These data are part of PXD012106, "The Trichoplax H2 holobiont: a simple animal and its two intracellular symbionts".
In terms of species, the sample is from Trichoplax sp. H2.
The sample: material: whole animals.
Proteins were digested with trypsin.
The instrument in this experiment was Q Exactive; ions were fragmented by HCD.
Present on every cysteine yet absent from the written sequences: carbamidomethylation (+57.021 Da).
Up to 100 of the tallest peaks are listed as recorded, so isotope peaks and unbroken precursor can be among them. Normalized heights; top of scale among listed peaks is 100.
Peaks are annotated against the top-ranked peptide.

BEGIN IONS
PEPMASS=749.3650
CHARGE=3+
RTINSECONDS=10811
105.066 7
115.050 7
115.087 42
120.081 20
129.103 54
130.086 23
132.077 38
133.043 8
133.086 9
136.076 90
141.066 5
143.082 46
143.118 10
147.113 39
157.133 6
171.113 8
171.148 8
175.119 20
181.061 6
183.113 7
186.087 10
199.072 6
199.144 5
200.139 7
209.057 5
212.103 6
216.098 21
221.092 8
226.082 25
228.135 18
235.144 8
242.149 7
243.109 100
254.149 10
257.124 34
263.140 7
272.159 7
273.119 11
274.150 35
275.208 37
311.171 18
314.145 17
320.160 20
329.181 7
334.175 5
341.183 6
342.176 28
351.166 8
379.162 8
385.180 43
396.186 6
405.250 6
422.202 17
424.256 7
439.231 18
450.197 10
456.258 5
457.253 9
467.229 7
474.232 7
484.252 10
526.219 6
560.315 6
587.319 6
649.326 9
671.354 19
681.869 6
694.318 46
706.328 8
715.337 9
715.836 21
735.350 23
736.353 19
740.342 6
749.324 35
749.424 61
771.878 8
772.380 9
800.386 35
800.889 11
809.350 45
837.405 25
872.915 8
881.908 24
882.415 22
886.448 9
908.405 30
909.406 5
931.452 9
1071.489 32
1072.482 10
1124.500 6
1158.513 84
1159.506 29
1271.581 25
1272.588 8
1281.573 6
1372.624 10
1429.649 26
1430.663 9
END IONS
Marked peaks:
a2	115.087
y1-H2O	129.103
y1-NH3	130.086
Imm-C(cam)	133.043
Imm-Y	136.076
b2	143.082
internal GI-CO	143.118
y1	147.113
internal GI	171.113
internal AN	186.087
internal QV-CO	200.139
internal YG	221.092
internal QV	228.135
internal VY-CO	235.144
internal NQ	243.109
internal IGT-H2O	254.149
b3	257.124
internal VY	263.140
internal IGT	272.159
y2	275.208
internal ANQ	314.145
internal VYG	320.160
internal GIGT	329.181
internal YGI	334.175
internal NQV	342.176
b4	385.180
a5	456.258
b5-NH3	467.229
b5	484.252
y6	694.318
y13-H2O²⁺	706.328
y13²⁺	715.337
y14²⁺	771.878
y14²⁺ isotope	772.380
y15²⁺	800.386
y15²⁺ isotope	800.889
y7	809.350
y16-H2O²⁺	872.915
y16²⁺	881.908
y16²⁺ isotope	882.415
y8	908.405
y8 isotope	909.406
y17²⁺	931.452
y9	1071.489
y10	1158.513
y11	1271.581
y11 isotope	1272.588
y12	1372.624
y13	1429.649
y13 isotope	1430.663
Ranking:
#1 AANQVYGIGTLSYVDCGSDKK (99%)
Chemical formula: C96H152N26O34S
Theoretical neutral mass: 2245.0685 Da
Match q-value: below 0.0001
Neutral mass: 2245.073 Da